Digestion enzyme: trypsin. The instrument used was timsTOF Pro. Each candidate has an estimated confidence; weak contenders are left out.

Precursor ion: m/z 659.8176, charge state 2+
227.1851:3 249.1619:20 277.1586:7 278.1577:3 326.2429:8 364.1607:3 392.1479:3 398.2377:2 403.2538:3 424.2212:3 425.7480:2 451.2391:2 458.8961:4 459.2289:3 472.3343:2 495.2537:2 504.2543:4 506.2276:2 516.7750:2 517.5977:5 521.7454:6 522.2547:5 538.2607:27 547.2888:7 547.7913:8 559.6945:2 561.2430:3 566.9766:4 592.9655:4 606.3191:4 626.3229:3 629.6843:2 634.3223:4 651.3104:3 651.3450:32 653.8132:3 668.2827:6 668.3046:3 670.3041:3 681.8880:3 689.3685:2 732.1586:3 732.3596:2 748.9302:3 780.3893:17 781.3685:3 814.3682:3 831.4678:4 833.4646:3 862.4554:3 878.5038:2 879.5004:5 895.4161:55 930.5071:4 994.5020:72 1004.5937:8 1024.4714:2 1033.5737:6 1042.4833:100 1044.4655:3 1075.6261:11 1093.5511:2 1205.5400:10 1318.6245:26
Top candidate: LYFDELSFER
Conf.: 0.99
Modified residues: none | Formula: C62H87N13O19 | Monoisotopic mass: 1317.6241 Da | Precursor error: -2.6 ppm | Bond coverage: 6 of 9 | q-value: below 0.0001 | Order not shown by the fragments: S7-R10
Ion assignments: 538.2607 [y(4)+], 651.3450 [y(5)+], 780.3893 [y(6)+], 895.4161 [y(7)+], 1042.4833 [y(8)+], 521.7454 [y(8)++], 1205.5400 [y(9)+], 277.1586 [b(2)+], 424.2212 [b(3)+], 668.2827 [b(5)+], 781.3685 [b(6)+], 634.3223 [y(5)-NH3+], 1024.4714 [y(8)-H2O+], 249.1619 [a(2)+], 651.3104 [precursor-NH3++], 1318.6245 [precursor+]